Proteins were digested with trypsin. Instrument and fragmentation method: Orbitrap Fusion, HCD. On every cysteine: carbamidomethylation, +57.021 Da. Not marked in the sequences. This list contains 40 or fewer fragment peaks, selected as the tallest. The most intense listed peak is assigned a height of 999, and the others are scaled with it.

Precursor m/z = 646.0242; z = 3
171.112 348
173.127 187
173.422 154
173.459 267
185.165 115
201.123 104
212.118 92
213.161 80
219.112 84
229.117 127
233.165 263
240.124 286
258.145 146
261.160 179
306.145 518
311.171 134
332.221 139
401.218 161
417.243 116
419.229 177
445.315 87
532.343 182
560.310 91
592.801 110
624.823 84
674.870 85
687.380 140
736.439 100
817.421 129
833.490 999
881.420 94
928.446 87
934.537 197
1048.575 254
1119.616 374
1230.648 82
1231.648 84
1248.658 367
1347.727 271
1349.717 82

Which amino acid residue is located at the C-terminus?
Lysine (K)

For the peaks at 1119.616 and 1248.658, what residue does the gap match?
A residue mass of 129.043, that of glutamate (E), matches the observed gap of 129.042.

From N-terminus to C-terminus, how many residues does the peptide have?
Its length is 19 residues.

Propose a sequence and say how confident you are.
GISAFIVEANTPGFSIGKK
Probability correct: 0.99

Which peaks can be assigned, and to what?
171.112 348 b2
173.127 187 internal IS-CO
173.422 154 ?
173.459 267 ?
185.165 115 internal IV-CO
201.123 104 internal IS
212.118 92 ?
213.161 80 internal IV
219.112 84 internal AF
229.117 127 internal VE
233.165 263 internal FI-CO
240.124 286 ?
258.145 146 b3
261.160 179 internal FI
306.145 518 internal SAF
311.171 134 b4-H2O
332.221 139 ?
401.218 161 ?
417.243 116 y8^2+
419.229 177 internal ISAF
445.315 87 y4
532.343 182 y5
560.310 91 y11^2+
592.801 110 ?
624.823 84 y12^2+
674.870 85 ?
687.380 140 ?
736.439 100 y7
817.421 129 ?
833.490 999 y8
881.420 94 ?
928.446 87 ?
934.537 197 y9
1048.575 254 y10
1119.616 374 y11
1230.648 82 y12-H2O
1231.648 84 y12-NH3
1248.658 367 y12
1347.727 271 y13
1349.717 82 ?